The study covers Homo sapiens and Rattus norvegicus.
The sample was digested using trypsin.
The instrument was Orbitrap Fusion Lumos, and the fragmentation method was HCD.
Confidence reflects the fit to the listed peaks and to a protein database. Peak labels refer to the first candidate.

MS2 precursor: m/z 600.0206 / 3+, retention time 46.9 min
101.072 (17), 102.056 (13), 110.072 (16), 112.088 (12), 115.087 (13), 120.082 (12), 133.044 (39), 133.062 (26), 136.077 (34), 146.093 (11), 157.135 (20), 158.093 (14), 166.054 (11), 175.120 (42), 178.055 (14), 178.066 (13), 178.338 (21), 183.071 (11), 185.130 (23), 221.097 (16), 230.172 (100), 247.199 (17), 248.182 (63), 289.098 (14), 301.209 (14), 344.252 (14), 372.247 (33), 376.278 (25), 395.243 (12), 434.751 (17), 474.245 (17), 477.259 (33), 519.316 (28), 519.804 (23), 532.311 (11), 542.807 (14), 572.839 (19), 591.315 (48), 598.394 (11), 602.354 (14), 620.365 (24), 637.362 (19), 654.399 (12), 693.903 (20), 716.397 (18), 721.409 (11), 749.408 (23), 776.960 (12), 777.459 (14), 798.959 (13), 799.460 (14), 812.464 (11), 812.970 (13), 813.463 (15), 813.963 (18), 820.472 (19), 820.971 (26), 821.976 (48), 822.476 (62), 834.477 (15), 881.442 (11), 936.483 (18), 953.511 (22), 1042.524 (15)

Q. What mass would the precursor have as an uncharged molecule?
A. 1797.040 Da, the result of (m/z minus 1.00728) times 3.

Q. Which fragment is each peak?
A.
175.120: y1
474.245: y5
572.839: y9++
637.362: y10++
693.903: y11++
185.130: b2
654.399: b6
598.394: b9++
776.960: b13++
158.093: y1-NH3
798.959: y13-NH3++
834.477: y14-NH3++
395.243: b4-NH3
157.135: a2
102.056: Imm-E
112.088: Imm-R-NH3
230.172: intact tag
777.459: b13++ isotope
799.460: y13-NH3++ isotope

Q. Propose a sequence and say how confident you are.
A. LAARLEALK[+229.1629]ENGGAR
Confidence in the match: firm, 99%

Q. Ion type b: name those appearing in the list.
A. b2, b6, b9 and b13.

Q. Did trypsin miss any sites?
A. Number missed: 2, directly after R4 and K9.

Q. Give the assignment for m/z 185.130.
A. The ion b2 accounts for m/z 185.130: the first 2 residues (LA), charge 1+.

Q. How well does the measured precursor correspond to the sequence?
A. Error -1.3 ppm vs. calculated m/z 600.0214.